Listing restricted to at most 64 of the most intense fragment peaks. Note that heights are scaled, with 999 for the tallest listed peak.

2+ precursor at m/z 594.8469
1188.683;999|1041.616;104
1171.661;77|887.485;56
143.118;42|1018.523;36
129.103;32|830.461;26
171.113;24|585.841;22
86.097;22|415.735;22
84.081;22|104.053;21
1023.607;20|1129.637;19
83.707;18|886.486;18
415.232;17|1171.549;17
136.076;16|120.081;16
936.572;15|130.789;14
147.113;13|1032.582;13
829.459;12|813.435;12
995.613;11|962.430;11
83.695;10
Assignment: RPRIALTQSF (90%)
Mods: none | Elemental formula: C53H89N17O14 | Error: +1.5 ppm | Matched intensity: 64% | Backbone bonds with an ion: 3 of 9 | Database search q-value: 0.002 | Neutral mass: 1187.679 Da | Residues the ladder does not order: P2-Q8
Matched peaks: 86.097 -> immonium L/I | 120.081 -> immonium F | 585.841 -> prec-H2O++ | 936.572 -> b_8 | 995.613 -> a_9 | 1023.607 -> b_9 | 1032.582 -> y_9 | 1188.683 -> prec

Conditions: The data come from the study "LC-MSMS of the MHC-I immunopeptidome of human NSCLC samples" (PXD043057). The sample analysed here came from Homo sapiens. Recorded for this sample: material: lung tumor tissue; clinical group: non-small cell lung carcinoma; extract: MHC class I immunoprecipitation (W6/32), eluted peptides. Protease digestion: not performed. Instrument = orbitrap.